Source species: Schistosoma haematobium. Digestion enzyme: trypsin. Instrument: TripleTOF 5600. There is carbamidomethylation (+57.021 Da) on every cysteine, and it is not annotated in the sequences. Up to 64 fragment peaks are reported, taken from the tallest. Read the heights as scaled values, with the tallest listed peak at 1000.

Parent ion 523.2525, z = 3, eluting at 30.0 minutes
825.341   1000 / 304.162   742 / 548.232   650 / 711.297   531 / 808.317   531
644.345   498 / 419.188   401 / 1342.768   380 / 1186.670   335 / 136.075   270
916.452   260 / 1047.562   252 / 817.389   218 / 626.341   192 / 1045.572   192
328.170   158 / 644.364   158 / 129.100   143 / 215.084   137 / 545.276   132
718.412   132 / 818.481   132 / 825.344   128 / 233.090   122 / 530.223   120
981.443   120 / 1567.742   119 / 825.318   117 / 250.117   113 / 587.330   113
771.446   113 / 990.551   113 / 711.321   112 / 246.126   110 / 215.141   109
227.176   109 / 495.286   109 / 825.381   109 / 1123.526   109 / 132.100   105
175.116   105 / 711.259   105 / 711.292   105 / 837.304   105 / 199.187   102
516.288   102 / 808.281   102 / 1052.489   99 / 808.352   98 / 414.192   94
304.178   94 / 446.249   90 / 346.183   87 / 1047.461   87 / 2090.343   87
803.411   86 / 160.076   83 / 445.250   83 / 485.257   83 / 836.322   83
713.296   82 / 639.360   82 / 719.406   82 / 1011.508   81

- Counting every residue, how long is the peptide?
  14 residues long.

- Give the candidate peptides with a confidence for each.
  MTLVAAGVNYEDER, 0.99

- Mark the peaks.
  175.116 y1 +R | 304.162 y2 +E | 419.188 y3 +D | 548.232 y4 +E | 711.292 y5 +Y | 825.341 y6 +N | 981.443 y8 +GV | 346.183 b3 +MTL | 445.250 b4 +V | 516.288 b5 +A | 587.330 b6 +A | 644.345 b7 +G | 530.223 y4-H2O | 808.317 y6-NH3 | 215.084 b2-H2O | 328.170 b3-H2O | 626.341 b7-H2O | 1567.742 parent | 215.141 int(TL) | 136.075 imm(Y)

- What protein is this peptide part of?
  Glutathione S-transferase class-mu 28 kDa isozyme (P30113), residues 22 to 35 (not unique: other genes encoding it, 1).

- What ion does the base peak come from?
  The signal at m/z 825.341 corresponds to y6, namely the last 6 residues (NYEDER), charge 1+.

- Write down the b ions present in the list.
  b3, b4, b5, b6 and b7.